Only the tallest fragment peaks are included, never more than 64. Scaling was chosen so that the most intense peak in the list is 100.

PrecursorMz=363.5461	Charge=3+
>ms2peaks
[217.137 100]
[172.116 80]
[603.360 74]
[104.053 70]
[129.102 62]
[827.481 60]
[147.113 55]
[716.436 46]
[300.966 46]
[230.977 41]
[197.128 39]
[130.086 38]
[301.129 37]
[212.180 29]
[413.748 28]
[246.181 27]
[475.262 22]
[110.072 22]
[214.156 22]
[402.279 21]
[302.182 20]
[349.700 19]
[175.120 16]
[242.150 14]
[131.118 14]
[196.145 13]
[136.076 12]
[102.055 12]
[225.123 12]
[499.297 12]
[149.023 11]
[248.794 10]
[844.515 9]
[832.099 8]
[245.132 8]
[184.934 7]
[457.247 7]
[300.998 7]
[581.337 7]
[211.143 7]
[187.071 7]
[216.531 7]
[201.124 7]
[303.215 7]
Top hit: MIQLSNVRK - 99%
Modified residues: none; Theoretical neutral mass: 1087.6172 Da; Precursor mass error: -0.7 ppm; Explained intensity: 56%; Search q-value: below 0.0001; Source protein: Uncharacterized ABC transporter ATP-binding protein YknY (yknY, O31711); Residues: 1-9; Precursor neutral mass: 1087.616 Da; Residues whose order the peaks leave open: M1-I2, S5-N6
Interpreted peaks:
mz,ion
104.053,imm. M
129.102,y1-H2O
130.086,y1-NH3
147.113,y1
201.124,internal LS
214.156,internal IQ-CO
217.137,a2
242.150,internal IQ
245.132,b2
302.182,y5²⁺
303.215,y2
402.279,y3
413.748,y7-H2O²⁺
499.297,y4-NH3
603.360,y5
716.436,y6
827.481,y7-NH3
844.515,y7

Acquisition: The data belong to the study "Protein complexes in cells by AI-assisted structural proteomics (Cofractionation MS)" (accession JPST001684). The specimen is from Bacillus subtilis subsp. subtilis str. 168. Digestion was done with trypsin. Measured on Q Exactive.